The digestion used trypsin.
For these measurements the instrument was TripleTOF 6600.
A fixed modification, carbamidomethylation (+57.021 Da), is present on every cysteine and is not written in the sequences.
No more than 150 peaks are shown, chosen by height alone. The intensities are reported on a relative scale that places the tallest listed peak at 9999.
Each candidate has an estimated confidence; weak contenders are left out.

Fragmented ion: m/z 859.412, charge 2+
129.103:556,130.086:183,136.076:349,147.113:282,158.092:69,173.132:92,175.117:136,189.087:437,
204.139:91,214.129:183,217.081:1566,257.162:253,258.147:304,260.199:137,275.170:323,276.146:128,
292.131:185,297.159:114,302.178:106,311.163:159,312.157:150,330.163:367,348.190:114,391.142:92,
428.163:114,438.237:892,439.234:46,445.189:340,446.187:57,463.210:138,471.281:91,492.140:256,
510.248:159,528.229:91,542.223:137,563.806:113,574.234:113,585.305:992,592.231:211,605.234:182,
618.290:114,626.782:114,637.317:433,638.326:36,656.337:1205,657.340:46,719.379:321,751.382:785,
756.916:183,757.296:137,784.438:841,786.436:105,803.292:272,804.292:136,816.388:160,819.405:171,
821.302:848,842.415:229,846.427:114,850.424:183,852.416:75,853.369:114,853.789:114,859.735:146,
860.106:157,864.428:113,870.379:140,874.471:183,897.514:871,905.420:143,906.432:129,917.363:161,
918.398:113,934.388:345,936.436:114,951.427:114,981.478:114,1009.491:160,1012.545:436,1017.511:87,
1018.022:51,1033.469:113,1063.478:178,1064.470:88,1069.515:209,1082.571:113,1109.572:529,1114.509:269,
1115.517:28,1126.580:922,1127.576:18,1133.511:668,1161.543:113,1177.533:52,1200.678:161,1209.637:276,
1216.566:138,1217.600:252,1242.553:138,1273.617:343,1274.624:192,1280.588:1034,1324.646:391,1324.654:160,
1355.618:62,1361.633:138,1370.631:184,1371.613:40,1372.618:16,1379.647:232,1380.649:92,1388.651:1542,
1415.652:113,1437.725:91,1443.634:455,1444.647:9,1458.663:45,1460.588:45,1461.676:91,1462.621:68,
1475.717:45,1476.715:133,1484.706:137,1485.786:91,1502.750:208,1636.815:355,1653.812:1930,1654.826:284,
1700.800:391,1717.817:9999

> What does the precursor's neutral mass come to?
Computed: 1716.809 Da. Method: (m/z − 1.00728) × 2.

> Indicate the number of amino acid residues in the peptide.
It has 14 residues.

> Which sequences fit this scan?
SEIDM[Oxidation]NDIKAFYQK 0.99

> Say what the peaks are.
y1 147.11
y2 275.17
y3 438.24
y4 585.31
y5 656.34
y6 784.44
y7 897.51
y8 1012.55
y9 1126.58
y9^2+ 563.81
y10 1273.62
y10^2+ 637.32
y11 1388.65
y12^2+ 751.38
b2 217.08
b3 330.16
b4 445.19
b5 592.23
b7 821.30
b8 934.39
b10 1133.51
b11 1280.59
b12 1443.63
y1-H2O 129.10
y1-NH3 130.09
y2-H2O 257.16
y2-NH3 258.15
y9-NH3 1109.57
y11-CH4SO 1324.65
y11-H2O 1370.63
y11-NH3 1371.61
y12-NH3 1484.71
b3-H2O 312.16
b5-CH4SO 528.23
b7-CH4SO 757.30
b7-H2O 803.29
b8-CH4SO 870.38
b8-NH3 917.36
b10-CH4SO 1069.52
b12-CH4SO 1379.65
a2 189.09
a12 1415.65
precursor 1717.82
internal YQ 292.13
internal DM[Oxidation]ND 492.14
Imm-Y 136.08
y5 M+1 657.34
b7-H2O M+1 804.29
y9 M+1 1127.58
y10 M+1 1274.62
y11-NH3 M+1 1372.62
b12-CH4SO M+1 1380.65
b12 M+1 1444.65

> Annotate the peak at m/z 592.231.
The ion b5 gives the peak at m/z 592.231; it corresponds to the first 5 residues (SEIDM), charge 1+.

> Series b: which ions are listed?
b2, b3, b4, b5, b7, b8, b10, b11 and b12.

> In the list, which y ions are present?
y1, y2, y3, y4, y5, y6, y7, y8, y9, y10, y11 and y12.